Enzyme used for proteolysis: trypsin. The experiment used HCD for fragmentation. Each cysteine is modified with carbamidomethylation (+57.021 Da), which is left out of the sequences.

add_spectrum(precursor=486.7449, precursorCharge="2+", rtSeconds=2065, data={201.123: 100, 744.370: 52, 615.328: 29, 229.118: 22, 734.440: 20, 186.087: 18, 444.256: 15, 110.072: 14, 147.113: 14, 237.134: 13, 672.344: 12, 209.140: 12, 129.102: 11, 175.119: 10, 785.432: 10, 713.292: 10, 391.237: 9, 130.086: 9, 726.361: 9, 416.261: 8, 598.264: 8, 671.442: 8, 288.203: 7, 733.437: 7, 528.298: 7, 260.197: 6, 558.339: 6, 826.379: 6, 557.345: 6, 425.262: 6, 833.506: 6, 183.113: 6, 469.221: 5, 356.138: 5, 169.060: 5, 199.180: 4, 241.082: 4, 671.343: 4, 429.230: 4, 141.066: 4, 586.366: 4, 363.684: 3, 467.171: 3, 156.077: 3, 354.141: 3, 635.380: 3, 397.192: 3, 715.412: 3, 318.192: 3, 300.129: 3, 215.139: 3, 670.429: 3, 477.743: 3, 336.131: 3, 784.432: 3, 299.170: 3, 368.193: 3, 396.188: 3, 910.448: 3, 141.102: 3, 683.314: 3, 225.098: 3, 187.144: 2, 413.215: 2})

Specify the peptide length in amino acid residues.
Length: 8 residues.

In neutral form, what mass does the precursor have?
Multiplying (m/z − 1.00728) by 2 gives a neutral mass of 971.475 Da.

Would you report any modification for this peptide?
Yes. What should be reported: deamidation on Q3.

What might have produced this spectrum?
1. DLQ[Deamidated]SHMIK, firm, 99%

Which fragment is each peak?
110.072 is imm(H); 129.102 is y1-H2O+; 130.086 is y1-NH3+; 147.113 is y1+; 201.123 is a2+; 225.098 is internal-SH; 229.118 is b2+; 260.197 is y2+; 336.131 is internal-Q[Deamidated]SH-H2O; 354.141 is internal-Q[Deamidated]SH; 356.138 is internal-SHM; 363.684 is y6-H2O++; 391.237 is y3+; 429.230 is y7++; 469.221 is internal-SHMI; 477.743 is precursor-H2O++; 528.298 is y4+; 615.328 is y5+; 713.292 is b6+; 726.361 is y6-H2O+; 744.370 is y6+; 826.379 is b7+